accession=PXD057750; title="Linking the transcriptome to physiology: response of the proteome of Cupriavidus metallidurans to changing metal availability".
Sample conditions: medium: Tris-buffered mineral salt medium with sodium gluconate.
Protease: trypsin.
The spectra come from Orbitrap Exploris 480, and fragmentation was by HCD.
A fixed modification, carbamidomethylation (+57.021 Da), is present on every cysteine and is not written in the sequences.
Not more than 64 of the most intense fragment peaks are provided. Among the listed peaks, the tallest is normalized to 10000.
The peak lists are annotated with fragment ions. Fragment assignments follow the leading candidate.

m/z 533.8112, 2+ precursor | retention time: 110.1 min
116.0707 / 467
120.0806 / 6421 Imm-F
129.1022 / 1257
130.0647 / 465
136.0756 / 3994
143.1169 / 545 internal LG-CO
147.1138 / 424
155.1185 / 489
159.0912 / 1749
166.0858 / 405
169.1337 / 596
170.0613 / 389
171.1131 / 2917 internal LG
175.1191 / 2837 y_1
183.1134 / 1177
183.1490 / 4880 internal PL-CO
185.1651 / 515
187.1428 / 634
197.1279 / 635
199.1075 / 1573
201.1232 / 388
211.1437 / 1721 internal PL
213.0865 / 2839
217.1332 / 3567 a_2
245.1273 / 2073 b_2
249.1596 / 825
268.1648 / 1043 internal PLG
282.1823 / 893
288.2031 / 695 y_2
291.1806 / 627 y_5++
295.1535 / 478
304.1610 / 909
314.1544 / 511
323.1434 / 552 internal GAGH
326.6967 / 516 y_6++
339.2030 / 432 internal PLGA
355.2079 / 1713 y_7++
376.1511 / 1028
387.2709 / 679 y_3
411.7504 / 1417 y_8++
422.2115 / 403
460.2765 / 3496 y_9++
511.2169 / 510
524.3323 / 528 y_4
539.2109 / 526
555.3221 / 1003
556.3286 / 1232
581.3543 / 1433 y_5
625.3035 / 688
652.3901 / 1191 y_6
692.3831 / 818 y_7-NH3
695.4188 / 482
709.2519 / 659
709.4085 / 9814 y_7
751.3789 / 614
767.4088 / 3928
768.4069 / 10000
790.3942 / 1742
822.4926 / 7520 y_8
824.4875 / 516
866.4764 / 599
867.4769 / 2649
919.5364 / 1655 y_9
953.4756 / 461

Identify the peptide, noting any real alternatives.
FPLGAGHVIR (high, 99%)

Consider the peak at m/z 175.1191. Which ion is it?
The signal at m/z 175.1191 is annotated y_1: the last residue (R), charge 1+.